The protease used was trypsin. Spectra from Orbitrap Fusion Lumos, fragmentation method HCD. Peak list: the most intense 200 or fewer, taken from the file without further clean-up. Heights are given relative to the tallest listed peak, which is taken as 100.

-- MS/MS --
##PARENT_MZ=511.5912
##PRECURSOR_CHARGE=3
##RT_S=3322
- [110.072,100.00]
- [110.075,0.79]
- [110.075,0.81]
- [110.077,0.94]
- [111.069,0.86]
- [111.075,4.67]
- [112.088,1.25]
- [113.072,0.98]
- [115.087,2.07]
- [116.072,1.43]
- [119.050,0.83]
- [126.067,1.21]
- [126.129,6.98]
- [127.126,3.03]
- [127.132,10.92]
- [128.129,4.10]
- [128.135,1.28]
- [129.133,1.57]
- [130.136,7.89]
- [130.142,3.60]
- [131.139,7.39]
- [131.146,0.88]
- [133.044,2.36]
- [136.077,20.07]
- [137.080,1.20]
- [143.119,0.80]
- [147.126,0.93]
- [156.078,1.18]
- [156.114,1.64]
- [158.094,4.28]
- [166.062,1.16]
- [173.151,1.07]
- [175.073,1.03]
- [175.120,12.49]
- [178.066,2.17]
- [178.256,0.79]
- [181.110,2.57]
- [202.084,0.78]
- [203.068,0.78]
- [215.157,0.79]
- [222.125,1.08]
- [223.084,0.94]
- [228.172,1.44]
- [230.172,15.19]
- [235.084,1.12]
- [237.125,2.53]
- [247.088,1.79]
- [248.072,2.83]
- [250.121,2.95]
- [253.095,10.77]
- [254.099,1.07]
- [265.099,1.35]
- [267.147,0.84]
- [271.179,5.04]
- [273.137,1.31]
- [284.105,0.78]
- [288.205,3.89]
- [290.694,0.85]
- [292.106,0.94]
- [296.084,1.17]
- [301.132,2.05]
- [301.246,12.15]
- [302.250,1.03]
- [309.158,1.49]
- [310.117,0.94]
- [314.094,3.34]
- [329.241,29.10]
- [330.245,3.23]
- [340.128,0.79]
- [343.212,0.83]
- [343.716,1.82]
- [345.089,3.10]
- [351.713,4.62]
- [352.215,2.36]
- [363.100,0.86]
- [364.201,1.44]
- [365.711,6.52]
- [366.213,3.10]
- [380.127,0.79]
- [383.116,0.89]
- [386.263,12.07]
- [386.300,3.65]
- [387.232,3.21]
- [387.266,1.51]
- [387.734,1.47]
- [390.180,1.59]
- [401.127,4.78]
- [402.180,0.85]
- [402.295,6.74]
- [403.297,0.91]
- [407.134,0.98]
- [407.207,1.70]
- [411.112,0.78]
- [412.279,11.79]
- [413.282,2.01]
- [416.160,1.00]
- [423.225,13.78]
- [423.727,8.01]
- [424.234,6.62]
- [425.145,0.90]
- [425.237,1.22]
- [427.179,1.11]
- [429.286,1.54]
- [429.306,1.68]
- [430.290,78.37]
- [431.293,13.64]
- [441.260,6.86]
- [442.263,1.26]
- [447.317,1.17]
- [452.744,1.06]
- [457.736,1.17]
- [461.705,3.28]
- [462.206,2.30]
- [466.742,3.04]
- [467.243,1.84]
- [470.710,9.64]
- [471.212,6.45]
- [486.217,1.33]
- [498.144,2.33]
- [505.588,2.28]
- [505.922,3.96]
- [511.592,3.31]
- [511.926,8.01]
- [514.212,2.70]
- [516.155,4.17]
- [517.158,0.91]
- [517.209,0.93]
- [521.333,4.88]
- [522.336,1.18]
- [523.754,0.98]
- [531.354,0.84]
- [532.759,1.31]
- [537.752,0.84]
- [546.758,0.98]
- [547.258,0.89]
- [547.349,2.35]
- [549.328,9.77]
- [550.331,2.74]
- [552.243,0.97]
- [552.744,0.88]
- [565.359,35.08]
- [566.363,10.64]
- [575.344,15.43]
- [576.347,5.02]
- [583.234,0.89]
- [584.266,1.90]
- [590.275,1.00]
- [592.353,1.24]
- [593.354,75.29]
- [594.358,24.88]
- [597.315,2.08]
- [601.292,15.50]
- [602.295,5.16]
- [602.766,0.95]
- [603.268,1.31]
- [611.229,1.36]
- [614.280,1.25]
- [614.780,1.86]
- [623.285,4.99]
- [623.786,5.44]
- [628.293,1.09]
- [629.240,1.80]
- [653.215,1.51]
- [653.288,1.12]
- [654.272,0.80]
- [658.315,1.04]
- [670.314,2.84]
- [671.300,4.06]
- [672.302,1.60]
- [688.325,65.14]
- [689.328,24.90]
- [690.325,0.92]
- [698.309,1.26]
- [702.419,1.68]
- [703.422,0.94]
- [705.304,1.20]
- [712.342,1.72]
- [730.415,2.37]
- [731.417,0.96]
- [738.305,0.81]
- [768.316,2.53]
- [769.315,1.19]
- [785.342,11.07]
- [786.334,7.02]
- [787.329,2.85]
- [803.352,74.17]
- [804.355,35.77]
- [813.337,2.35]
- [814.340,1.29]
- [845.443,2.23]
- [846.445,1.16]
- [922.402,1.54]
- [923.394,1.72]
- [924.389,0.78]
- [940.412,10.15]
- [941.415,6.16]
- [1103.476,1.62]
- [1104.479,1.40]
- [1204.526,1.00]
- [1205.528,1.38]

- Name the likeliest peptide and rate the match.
  (+229.16)-VTYHDSC(+57.02)H(+15.99)LR (0.90)

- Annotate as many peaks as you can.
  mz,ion
110.07,imm. H
112.09,imm. R-NH3
126.13,reporter
127.13,reporter
127.13,reporter
128.13,reporter
128.14,reporter
129.13,reporter
130.14,reporter
130.14,reporter
131.14,reporter
131.15,reporter
133.04,imm. C(cam)
136.08,imm. Y
137.08,imm. Y iso1
158.09,y1-NH3
175.07,internal DS-CO
175.12,y1
203.07,internal DS
230.17,intact tag
248.07,internal SC(+57.02)
253.10,internal HD
254.10,internal HD iso1
267.15,internal H(+15.99)L
271.18,y2-NH3
273.14,internal YH-CO
288.21,y2
301.13,internal YH
301.25,a1
302.25,a1 iso1
314.09,internal C(+57.02)H(+15.99)
329.24,b1
330.25,b1 iso1
340.13,internal HDS
345.09,internal DSC(+57.02)-H2O
363.10,internal DSC(+57.02)
365.71,b4 2+
366.21,b4 2+ iso1
383.12,internal SC(+57.02)H(+15.99)-H2O
401.13,internal SC(+57.02)H(+15.99)
402.18,y6 2+
402.30,a2
403.30,a2 iso1
412.28,b2-H2O
413.28,b2-H2O iso1
416.16,internal YHD
423.23,b5 2+
423.73,b5 2+ iso1
424.23,y3-NH3
425.24,y3-NH3 iso1
427.18,internal C(+57.02)H(+15.99)L
430.29,b2
431.29,b2 iso1
441.26,y3
442.26,y3 iso1
457.74,b6-H2O 2+
461.71,y7-H2O 2+
462.21,y7-H2O 2+ iso1
466.74,b6 2+
467.24,b6 2+ iso1
470.71,y7 2+
471.21,y7 2+ iso1
505.59,prec-H2O 3+
505.92,prec-H2O 3+ iso1
511.59,prec 3+
514.21,internal SC(+57.02)H(+15.99)L
516.16,internal DSC(+57.02)H(+15.99)
517.16,internal DSC(+57.02)H(+15.99) iso1
517.21,internal TYHD
537.75,b7-H2O 2+
546.76,b7 2+
547.26,b7 2+ iso1
552.24,y8 2+
552.74,y8 2+ iso1
565.36,a3
566.36,a3 iso1
575.34,b3-H2O
576.35,b3-H2O iso1
584.27,y4-NH3
593.35,b3
594.36,b3 iso1
601.29,y4
602.30,y4 iso1
602.77,y9 2+
603.27,y9 2+ iso1
614.28,b8-H2O 2+
614.78,b8-H2O 2+ iso1
623.29,b8 2+
623.79,b8 2+ iso1
670.31,y5-H2O
671.30,y5-NH3
672.30,y5-NH3 iso1
688.33,y5
689.33,y5 iso1
690.33,y5 iso2
702.42,a4
703.42,a4 iso1
730.42,b4
731.42,b4 iso1
785.34,y6-H2O
786.33,y6-NH3
803.35,y6
804.36,y6 iso1
845.44,b5
846.45,b5 iso1
922.40,y7-H2O
923.39,y7-NH3
924.39,y7-NH3 iso1
940.41,y7
941.42,y7 iso1
1103.48,y8
1104.48,y8 iso1
1204.53,y9
1205.53,y9 iso1